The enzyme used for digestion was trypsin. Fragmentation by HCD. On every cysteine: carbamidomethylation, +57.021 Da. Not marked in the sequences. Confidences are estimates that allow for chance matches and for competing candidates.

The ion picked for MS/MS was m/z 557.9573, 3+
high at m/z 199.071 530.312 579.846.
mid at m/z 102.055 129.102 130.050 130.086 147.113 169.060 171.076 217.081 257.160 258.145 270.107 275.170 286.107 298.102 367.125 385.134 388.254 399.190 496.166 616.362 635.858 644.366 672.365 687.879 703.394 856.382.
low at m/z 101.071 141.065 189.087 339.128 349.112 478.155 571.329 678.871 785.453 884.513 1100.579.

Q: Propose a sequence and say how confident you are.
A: (pyro)-QGESEVSRISEVLQK
Probability: 0.99
Could also be: -

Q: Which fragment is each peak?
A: 147.113 [y1] | 275.170 [y2] | 388.254 [y3] | 616.362 [y5] | 703.394 [y6] | 530.312 [y9^2] | 579.846 [y10^2] | 644.366 [y11^2] | 687.879 [y12^2] | 169.060 [b2] | 298.102 [b3] | 385.134 [b4] | 856.382 [b8] | 129.102 [y1-H2O] | 130.086 [y1-NH3] | 257.160 [y2-H2O] | 258.145 [y2-NH3] | 571.329 [y10-NH3^2] | 635.858 [y11-NH3^2] | 678.871 [y12-H2O^2] | 367.125 [b4-H2O] | 496.166 [b5-H2O] | 141.065 [a2] | 270.107 [a3] | 189.087 [internal ES-CO] | 199.071 [internal ES-H2O] | 217.081 [internal ES] | 101.071 [imm. Q] | 102.055 [imm. E]